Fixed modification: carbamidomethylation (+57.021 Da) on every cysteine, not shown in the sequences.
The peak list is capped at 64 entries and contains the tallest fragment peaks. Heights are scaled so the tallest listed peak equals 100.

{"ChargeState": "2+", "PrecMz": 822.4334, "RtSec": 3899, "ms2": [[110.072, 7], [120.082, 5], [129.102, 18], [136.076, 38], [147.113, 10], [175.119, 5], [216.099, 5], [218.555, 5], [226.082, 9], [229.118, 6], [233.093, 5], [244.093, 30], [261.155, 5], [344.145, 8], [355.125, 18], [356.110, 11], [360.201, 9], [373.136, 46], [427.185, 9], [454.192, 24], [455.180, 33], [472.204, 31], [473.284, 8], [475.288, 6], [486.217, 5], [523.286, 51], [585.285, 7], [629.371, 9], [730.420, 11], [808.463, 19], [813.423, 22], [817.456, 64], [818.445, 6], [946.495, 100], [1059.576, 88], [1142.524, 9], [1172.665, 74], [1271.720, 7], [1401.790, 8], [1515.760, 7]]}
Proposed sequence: QDEVLIESTGVIGQR
Assignment confidence: 99%
Next best: -
PTMs: none
Formula: C69H118N20O26
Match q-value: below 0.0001
Protein match: Arginine biosynthesis bifunctional protein ArgJ, chloroplastic (LOC101265059, A0A3Q7HXI0)
Precursor neutral mass: 1642.852 Da
Order not fixed by the main ion series: Q1-D2, G10-V11, G13-Q14
Labelled peaks: y1+ at 175.119, y3+ at 360.201, y4+ at 473.284, y6+ at 629.371, y7+ at 730.420, y8+ at 817.456, y9+ at 946.495, y10+ at 1059.576, y11+ at 1172.665, y12+ at 1271.720, b2+ at 244.093, b3+ at 373.136, b4+ at 472.204, b5+ at 585.285, b2-H2O+ at 226.082, b3-H2O+ at 355.125, b3-NH3+ at 356.110, b4-H2O+ at 454.192, b4-NH3+ at 455.180, a2+ at 216.099, parent-H2O++ at 813.423, EV internal at 229.118, DEV internal at 344.145

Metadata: This one is from Solanum lycopersicum. Sample details: strain: Micro-Tom; material: stamens from 10 mm floral buds. Enzymatic digestion was performed using trypsin. Measurements were performed with Q Exactive as the instrument.